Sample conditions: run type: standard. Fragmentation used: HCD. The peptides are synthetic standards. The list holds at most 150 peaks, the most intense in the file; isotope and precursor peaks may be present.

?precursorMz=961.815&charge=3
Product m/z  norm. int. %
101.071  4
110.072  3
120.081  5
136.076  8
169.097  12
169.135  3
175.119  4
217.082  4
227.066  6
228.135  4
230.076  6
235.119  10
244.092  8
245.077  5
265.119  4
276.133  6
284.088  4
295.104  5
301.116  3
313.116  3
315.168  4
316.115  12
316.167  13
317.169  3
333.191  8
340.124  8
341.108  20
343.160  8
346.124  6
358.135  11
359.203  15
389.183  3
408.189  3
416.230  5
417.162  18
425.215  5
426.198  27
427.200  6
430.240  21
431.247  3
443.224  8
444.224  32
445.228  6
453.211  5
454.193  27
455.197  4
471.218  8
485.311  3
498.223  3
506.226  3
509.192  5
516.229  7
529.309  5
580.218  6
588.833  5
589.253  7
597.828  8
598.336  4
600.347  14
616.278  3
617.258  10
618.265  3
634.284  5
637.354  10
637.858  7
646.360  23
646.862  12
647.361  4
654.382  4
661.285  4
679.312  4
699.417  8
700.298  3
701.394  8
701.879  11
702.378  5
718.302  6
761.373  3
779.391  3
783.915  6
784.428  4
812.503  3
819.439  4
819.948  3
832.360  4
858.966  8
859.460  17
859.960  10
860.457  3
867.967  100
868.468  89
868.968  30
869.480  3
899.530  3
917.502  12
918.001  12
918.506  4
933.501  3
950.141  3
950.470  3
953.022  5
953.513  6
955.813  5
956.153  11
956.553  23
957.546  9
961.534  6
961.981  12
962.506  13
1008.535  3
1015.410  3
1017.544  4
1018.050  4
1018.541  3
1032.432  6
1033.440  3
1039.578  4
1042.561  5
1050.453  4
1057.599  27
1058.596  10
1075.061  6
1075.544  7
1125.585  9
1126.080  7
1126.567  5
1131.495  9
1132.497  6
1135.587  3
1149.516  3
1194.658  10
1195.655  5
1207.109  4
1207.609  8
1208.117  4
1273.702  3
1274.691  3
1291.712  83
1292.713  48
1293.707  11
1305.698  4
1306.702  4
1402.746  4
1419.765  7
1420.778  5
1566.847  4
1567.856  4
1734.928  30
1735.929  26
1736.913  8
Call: QDGGLYTDEAVPAFQPHTGSLVAVAPSR
Reliability: firm
Theoretical neutral mass: 2882.4199 Da | Share of listed intensity explained: 82% | Bond coverage: 25 of 27
Peak labels: 101.071 = a1, 110.072 = H immonium, 120.081 = F immonium, 136.076 = Y immonium, 169.097 = internal-PA, 175.119 = y1, 217.082 = internal-TD, 227.066 = b2-NH3, 228.135 = internal-GGL, 230.076 = internal-DGG, 235.119 = internal-PH, 244.092 = b2, 245.077 = internal-DE, 265.119 = internal-YT, 276.133 = internal-FQ, 284.088 = b3-NH3, 301.116 = b3, 316.115 = internal-DEA, 316.167 = internal-PAF, 317.169 = internal-PAF+i, 340.124 = b4-H2O, 341.108 = b4-NH3, 343.160 = internal-DGGL, 346.124 = internal-TDE, 358.135 = b4, 359.203 = y3, 417.162 = internal-TDEA, 430.240 = y4, 431.247 = y4+i, 443.224 = a5, 444.224 = internal-PAFQ, 445.228 = internal-PAFQ+i, 453.211 = b5-H2O, 454.193 = b5-NH3, 455.197 = b5-NH3+i, 471.218 = b5, 529.309 = y5, 588.833 = y12-H2O^2, 597.828 = y12^2, 600.347 = y6, 616.278 = b6-H2O, 617.258 = b6-NH3, 618.265 = b6-NH3+i, 634.284 = b6, 637.354 = y13-H2O^2, 637.858 = y13-H2O^2+i, 646.360 = y13^2, 646.862 = y13^2+i, 647.361 = y13^2+2i, 699.417 = y7, 701.879 = y14-NH3^2, 702.378 = y14-NH3^2+i, 718.302 = b7-NH3, 783.915 = y15^2, 812.503 = y8, 819.439 = y16^2, 819.948 = y16^2+i, 858.966 = y17-H2O^2, 859.460 = y17-NH3^2, 859.960 = y17-NH3^2+i, 860.457 = y17-NH3^2+2i, 867.967 = y17^2, 868.468 = y17^2+i, 868.968 = y17^2+2i, 899.530 = y9, 917.502 = y18^2, 918.001 = y18^2+i, 918.506 = y18^2+2i, 953.022 = y19^2, 955.813 = p-H2O^3, 956.153 = p-H2O^3+i, 956.553 = y10, 1008.535 = y20-H2O^2, 1017.544 = y20^2, 1018.050 = y20^2+i, 1032.432 = b10-H2O, 1033.440 = b10-H2O+i, 1039.578 = y11-H2O, 1057.599 = y11, 1058.596 = y11+i, 1075.061 = y21^2, 1125.585 = y22^2, 1126.080 = y22^2+i, 1131.495 = b11-H2O, 1132.497 = b11-H2O+i, 1149.516 = b11, 1194.658 = y12, 1195.655 = y12+i, 1207.109 = y23^2, 1207.609 = y23^2+i, 1208.117 = y23^2+2i, 1273.702 = y13-H2O, 1274.691 = y13-NH3, 1291.712 = y13, 1292.713 = y13+i, 1293.707 = y13+2i, 1402.746 = y14-NH3, 1419.765 = y14, 1420.778 = y14+i, 1566.847 = y15, 1567.856 = y15+i, 1734.928 = y17, 1735.929 = y17+i